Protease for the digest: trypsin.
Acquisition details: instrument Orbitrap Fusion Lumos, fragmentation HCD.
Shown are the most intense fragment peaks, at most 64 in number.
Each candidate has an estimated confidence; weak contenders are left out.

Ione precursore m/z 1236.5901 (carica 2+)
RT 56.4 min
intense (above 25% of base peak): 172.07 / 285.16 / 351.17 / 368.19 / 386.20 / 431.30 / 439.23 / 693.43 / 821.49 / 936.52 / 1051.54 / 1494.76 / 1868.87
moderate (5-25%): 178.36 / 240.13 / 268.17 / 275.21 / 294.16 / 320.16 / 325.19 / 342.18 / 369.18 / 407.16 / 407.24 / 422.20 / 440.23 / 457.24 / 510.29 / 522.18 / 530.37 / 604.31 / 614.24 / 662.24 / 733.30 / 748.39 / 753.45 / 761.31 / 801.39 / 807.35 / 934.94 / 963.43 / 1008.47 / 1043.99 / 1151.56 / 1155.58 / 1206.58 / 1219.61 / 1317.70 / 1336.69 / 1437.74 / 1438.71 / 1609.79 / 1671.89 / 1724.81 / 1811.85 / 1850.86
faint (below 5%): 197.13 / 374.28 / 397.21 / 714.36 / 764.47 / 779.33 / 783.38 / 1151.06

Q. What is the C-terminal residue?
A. Lysine (K)

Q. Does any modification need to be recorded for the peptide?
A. Yes. The peptide carries the following: carbamylation on the N-terminus.

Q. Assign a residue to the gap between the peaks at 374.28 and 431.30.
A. A gap of 57.02 fits glycine (G), residue mass 57.02.

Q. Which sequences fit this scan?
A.
1) (carb)-QLTAFGSDDGTVWDDGAYVGVKK (confidence 0.90)

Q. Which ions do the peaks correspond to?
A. {"b1": 172.07, "y2": 275.21, "b2": 285.16, "internal-TAF": 320.16, "b3-H2O": 368.19, "y3": 374.28, "b3": 386.20, "internal-FGSD": 407.16, "y4": 431.30, "b4-H2O": 439.23, "b4": 457.24, "y5": 530.37, "b5": 604.31, "y6": 693.43, "y7": 764.47, "y8": 821.49, "y18^2": 934.94, "y9": 936.52, "y19^2": 1008.47, "y20^2": 1043.99, "y10": 1051.54, "y22^2": 1151.06, "y22^2+i": 1151.56, "y11-H2O": 1219.61, "y12": 1336.69, "y13": 1437.74, "y14": 1494.76, "y15": 1609.79, "y16": 1724.81, "y17": 1811.85, "y18-H2O": 1850.86, "y18": 1868.87}

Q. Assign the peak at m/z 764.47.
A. That peak, m/z 764.47, is y7: the last 7 residues (AYVGVKK), charge 1+.

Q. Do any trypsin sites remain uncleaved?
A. 1 (after K22).

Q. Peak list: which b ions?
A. b1, b2, b3, b4 and b5.

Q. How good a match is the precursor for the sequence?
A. The theoretical value, m/z 1236.5875, yields a relative error of +2.1 ppm.